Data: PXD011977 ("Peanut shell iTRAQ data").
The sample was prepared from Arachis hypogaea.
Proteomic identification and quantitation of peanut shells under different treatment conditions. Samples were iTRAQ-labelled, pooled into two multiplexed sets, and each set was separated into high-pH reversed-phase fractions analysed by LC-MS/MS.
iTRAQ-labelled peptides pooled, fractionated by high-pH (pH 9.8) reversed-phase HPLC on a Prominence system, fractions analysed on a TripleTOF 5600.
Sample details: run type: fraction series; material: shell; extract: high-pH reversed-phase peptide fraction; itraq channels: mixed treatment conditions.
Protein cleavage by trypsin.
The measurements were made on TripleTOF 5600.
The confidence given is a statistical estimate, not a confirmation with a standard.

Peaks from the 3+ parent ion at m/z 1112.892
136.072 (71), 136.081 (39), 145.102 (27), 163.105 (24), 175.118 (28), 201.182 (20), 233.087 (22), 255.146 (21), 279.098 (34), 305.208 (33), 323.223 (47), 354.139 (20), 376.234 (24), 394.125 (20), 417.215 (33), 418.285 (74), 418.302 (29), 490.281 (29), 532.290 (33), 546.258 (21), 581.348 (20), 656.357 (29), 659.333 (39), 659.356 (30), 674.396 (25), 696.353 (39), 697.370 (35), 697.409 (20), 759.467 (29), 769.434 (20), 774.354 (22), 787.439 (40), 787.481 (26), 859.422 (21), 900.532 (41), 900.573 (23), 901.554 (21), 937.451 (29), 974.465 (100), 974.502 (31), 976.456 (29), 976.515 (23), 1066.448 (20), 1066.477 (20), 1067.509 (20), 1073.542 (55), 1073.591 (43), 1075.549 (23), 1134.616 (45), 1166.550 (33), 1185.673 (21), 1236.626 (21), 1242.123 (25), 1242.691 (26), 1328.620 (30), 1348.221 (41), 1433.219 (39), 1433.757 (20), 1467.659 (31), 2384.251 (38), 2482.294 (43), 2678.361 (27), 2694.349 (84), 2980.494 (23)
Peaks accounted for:
175.12,y1
417.22,y3
546.26,y4
656.36,b5-H2O
659.36,y5
900.53,b7
937.45,y7
1066.48,y8
1328.62,y10
Peptide: [+304.2054]-AGGPSIILGNYQQQNYYVEYDLENQR [strong]
Mods: an iTRAQ 8-plex tag on the N-terminus | Formula: C141[13C]7H222N39[15N]O48 | Explained intensity: 13% | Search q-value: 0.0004 | Order not shown by the fragments: A1-I7, L8-Y16, Y17-V18, Y20-D21, N24-Q25